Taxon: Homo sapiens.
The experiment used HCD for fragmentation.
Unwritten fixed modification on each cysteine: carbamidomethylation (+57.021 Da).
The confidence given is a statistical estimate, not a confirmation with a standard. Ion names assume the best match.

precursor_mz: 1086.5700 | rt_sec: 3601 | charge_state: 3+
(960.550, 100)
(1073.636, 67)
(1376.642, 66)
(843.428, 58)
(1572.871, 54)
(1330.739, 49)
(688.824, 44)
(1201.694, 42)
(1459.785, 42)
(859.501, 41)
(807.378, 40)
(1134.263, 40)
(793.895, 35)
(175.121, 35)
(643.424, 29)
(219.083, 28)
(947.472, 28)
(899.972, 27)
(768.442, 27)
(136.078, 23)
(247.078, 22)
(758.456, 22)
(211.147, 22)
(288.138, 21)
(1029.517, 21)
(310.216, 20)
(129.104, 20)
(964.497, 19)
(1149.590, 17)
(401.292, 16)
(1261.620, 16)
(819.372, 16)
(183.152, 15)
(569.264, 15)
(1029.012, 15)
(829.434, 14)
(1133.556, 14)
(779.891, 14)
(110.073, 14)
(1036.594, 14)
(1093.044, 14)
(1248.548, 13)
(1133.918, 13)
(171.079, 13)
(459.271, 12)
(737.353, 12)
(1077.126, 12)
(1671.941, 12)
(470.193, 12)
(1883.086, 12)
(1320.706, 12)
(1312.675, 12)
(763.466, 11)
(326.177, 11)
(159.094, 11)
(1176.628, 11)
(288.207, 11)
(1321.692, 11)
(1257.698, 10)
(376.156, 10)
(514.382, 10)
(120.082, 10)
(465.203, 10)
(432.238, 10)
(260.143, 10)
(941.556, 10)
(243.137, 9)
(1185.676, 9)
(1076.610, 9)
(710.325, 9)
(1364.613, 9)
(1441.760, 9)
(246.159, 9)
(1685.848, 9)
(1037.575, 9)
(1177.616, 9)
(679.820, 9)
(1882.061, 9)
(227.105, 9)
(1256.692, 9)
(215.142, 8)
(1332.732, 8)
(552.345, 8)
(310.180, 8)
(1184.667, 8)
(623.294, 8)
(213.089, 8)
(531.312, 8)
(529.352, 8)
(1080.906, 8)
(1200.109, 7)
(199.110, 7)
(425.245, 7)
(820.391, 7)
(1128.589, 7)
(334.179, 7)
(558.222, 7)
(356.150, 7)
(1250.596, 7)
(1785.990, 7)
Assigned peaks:
175.121 → y(1) +R
288.207 → y(2) +I
401.292 → y(3) +L
514.382 → y(4) +I
643.424 → y(5) +E
758.456 → y(6) +D
859.501 → y(7) +T
960.550 → y(8) +T
1073.636 → y(9) +L
1201.694 → y(10) +Q
1330.739 → y(11) +E
1459.785 → y(12) +E
1572.871 → y(13) +L
1671.941 → y(14) +V
459.271 → b(4)
947.472 → b(8)
1133.556 → b(9) +W
1261.620 → b(10) +Q
1376.642 → b(11) +D
688.824 → b(11)^2
737.353 → b(12)^2 +P
793.895 → b(13)^2 +L
1685.848 → b(14) +V
843.428 → b(14)^2
899.972 → b(15)^2 +L
964.497 → b(16)^2 +E
1029.012 → b(17)^2 +E
1093.044 → b(18)^2 +Q
1149.590 → b(19)^2 +L
1200.109 → b(20)^2 +T
1184.667 → y(10)-NH3
199.110 → b(2)-NH3
679.820 → b(11)-H2O^2
1080.906 → prec-NH3^3
183.152 → internal PL-CO
211.147 → internal PL
213.089 → internal DP
215.142 → internal LT
227.105 → internal PE
243.137 → internal LE
310.216 → internal PLV
326.177 → internal DPL
425.245 → internal DPLV
552.345 → internal PLVLE
120.082 → imm. F
159.094 → imm. W
1029.517 → b(17)^2 isotope
1185.676 → y(10)-NH3 isotope
Match: KSSRPEFDWQDPLVLEEQLTTDEILIR
Confidence in the match: secure
Modifications: none | Cleavages seen: 20 of 26 | From protein: Glutaryl-CoA dehydrogenase, mitochondrial (GCDH, Q92947) | Precursor neutral mass: 3256.688 Da